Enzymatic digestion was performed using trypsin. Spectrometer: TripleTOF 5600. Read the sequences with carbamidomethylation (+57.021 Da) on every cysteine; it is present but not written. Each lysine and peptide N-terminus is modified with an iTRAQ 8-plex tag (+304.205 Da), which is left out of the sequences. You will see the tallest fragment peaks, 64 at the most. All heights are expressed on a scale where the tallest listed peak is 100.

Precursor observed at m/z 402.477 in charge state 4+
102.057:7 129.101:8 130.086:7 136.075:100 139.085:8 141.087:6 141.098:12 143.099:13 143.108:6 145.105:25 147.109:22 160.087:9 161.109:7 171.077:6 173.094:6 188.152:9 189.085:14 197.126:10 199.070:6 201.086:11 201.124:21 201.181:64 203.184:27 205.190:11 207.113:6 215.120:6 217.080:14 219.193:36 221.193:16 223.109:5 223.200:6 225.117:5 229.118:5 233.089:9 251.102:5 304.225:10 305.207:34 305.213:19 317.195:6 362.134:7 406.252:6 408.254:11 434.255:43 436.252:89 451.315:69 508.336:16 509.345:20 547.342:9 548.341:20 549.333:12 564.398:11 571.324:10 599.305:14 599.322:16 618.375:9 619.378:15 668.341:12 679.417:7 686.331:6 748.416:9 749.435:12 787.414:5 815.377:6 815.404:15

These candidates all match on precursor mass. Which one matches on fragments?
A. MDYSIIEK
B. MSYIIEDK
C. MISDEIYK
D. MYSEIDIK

D.

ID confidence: very strong, 99%
Interpreted peaks: 451.315 = y1 +K, 564.398 = y2 +I, 679.417 = y3 +D, 436.252 = b1 +M, 599.322 = b2 +Y, 815.404 = b4 +SE, 668.341 = b3-H2O, 408.254 = a1, 571.324 = a2, 136.075 = immonium Y, 305.213 = tag ion